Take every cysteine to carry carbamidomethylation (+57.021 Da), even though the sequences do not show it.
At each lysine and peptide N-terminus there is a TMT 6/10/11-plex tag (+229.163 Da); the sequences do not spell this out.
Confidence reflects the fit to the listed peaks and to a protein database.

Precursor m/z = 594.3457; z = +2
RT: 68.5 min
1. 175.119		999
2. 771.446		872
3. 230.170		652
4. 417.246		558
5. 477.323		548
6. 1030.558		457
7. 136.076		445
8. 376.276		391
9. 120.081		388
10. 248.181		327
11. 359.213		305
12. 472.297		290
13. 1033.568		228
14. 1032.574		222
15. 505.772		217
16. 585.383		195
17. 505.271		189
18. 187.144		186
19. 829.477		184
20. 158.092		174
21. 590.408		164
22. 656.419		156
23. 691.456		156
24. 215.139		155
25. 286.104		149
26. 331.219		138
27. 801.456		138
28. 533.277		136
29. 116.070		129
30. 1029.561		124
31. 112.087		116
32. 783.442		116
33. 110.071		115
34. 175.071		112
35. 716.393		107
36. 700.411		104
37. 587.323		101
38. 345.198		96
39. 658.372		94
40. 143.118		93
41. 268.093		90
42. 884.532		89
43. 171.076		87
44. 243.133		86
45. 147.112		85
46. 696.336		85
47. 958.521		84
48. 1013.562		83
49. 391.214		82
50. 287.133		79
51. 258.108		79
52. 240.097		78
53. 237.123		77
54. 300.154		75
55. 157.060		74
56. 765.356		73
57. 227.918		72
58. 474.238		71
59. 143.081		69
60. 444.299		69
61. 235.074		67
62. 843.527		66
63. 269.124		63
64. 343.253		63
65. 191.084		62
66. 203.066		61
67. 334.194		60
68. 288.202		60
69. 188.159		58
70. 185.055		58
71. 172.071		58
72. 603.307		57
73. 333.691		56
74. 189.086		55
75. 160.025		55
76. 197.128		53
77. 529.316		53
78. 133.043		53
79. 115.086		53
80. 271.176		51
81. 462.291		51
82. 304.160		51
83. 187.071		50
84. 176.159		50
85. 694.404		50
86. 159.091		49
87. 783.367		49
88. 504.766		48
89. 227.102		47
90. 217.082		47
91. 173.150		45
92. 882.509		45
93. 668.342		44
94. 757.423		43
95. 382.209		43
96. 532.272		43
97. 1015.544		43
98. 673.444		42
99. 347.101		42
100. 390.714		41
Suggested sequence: ELLADLER (0.99)
Chemical formula: C49[13C]4H91N12[15N]O17
Calculated monoisotopic mass: 1186.6760 Da
Explained intensity: 38%
Backbone bonds with an ion: 7 of 7
Protein: ATP-dependent DNA helicase Q5 (RECQL5, O94762)
Residues: 111-118
Taxon: Homo sapiens
Observed mass: 1186.677 Da
Order not fixed by the main ion series: none
Ion assignments: 175.119 y1 | 771.446 b5 | 230.170 cleaved tag | 417.246 y3 | 359.213 b1 | 472.297 b2 | 585.383 b3 | 829.477 y7 | 158.092 y1-NH3 | 656.419 b4 | 331.219 a1 | 112.087 Imm-R-NH3 | 716.393 y6 | 884.532 b6 | 1013.562 b7 | 287.133 y2-NH3 | 300.154 internal-LAD | 444.299 a2 | 603.307 y5 | 304.160 y2 | 532.272 y4

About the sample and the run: The sample was obtained from Homo sapiens. Recorded for this sample: strain: HEK293; material: cell lysate; treatment: anti-myc co-immunoprecipitation (PMP22 bait); extract: anti-myc immunoprecipitate; method: TMT 6-plex, MudPIT LC-MS/MS. The proteins underwent trypsin digestion. The fragments were produced by HCD.